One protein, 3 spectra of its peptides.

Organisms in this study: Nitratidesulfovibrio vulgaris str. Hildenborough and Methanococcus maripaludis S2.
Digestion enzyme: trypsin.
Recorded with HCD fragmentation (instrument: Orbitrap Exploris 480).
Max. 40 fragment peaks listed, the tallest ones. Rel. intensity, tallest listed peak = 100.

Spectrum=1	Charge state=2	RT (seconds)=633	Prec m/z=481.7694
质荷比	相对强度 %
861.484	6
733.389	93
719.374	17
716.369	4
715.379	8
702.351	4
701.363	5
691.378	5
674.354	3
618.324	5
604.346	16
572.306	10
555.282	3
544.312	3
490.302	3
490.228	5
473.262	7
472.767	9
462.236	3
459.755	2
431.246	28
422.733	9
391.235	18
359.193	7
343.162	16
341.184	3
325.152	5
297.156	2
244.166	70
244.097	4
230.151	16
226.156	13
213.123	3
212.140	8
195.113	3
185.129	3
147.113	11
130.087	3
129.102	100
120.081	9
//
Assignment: TKENVFPK (confidence 99%)
Marked peaks:
129.102	y(1)-H2O
733.389	y(6)
244.166	y(2)
431.246	y(7)^2+
391.235	y(3)
719.374	b(6)
343.162	int ENV
604.346	y(5)
230.151	b(2)
226.156	y(2)-H2O
147.113	y(1)
572.306	b(5)
472.767	precursor-H2O^2+
422.733	y(7)-NH3^2+
120.081	immonium F
212.140	b(2)-H2O
715.379	y(6)-H2O
359.193	b(3)
473.262	precursor-NH3^2+
861.484	y(7)
691.378	a(6)
325.152	int ENV-H2O
701.363	b(6)-H2O
490.228	int ENVF
702.351	b(6)-NH3
716.369	y(6)-NH3
130.087	y(1)-NH3
341.184	b(3)-H2O
544.312	a(5)
213.123	b(2)-NH3
490.302	y(4)
555.282	b(5)-NH3

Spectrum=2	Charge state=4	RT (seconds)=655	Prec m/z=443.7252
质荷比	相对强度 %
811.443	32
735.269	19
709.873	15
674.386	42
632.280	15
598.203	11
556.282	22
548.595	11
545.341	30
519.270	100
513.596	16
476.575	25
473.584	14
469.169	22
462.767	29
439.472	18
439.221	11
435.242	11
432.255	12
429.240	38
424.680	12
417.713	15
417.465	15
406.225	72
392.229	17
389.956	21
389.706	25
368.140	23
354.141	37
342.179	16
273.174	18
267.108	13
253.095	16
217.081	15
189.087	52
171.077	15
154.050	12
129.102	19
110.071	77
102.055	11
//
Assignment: SEHDEHLIHEIREK (confidence 99%)
Marked peaks:
519.270	y(12)^3+
110.071	immonium H
406.225	y(6)^2+
189.087	a(2)
674.386	y(5)
354.141	b(3)
811.443	y(6)
545.341	y(4)
462.767	y(7)^2+
389.706	y(12)^4+
368.140	b(6)^2+
469.169	b(4)
389.956	y(12)^4+ iso1
735.269	b(6)
129.102	y(1)-H2O
273.174	y(4)^2+
439.472	precursor-NH3^4+
392.229	y(9)^3+
253.095	int HD
709.873	y(11)^2+
217.081	b(2)
473.584	y(11)^3+
267.108	int EH
424.680	b(7)^2+
432.255	y(3)
435.242	y(10)^3+
439.221	precursor-H2O^4+
102.055	immonium E

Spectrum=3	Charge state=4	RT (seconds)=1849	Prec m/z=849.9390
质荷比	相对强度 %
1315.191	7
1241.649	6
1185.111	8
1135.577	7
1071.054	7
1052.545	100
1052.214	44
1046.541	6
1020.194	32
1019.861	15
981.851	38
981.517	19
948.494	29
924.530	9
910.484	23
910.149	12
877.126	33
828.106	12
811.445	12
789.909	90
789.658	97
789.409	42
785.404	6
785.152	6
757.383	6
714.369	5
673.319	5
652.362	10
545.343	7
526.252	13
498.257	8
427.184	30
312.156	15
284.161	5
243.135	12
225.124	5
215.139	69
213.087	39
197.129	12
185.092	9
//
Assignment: EIPDVDVFLVEGGVRSEHDEHLIHEIREK (confidence 99%)
Marked peaks:
1052.545	y(27)^3+ iso1
789.658	y(27)^4+ iso1
789.909	y(27)^4+ iso2
215.139	a(2)
1052.214	y(27)^3+
789.409	y(27)^4+
981.851	y(25)^3+ iso1
877.126	y(22)^3+
1020.194	y(26)^3+ iso1
427.184	int PDVD
948.494	y(24)^3+
910.484	y(23)^3+ iso1
981.517	y(25)^3+
1019.861	y(26)^3+
312.156	int PDV
526.252	int PDVDV
243.135	b(2)
828.106	y(21)^3+
910.149	y(23)^3+
811.445	y(6)
652.362	y(10)^2+
924.530	y(7)
1185.111	y(20)^2+
1315.191	y(22)^2+
1135.577	y(19)^2+
1071.054	y(18)^2+
545.343	y(4)
757.383	y(19)^3+
1241.649	y(21)^2+
673.319	int PDVDVF
714.369	y(18)^3+
225.124	b(2)-H2O

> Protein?
F420-non-reducing hydrogenase subunit (vhuG, Q6LWL4, Methanococcus maripaludis).

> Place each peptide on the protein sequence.
EIPDVDVFLVEGGVRSEHDEHLIHEIREK (49-77), SEHDEHLIHEIREK (64-77), TKENVFPK (183-190).

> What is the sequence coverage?
13% (37 of 288 residues).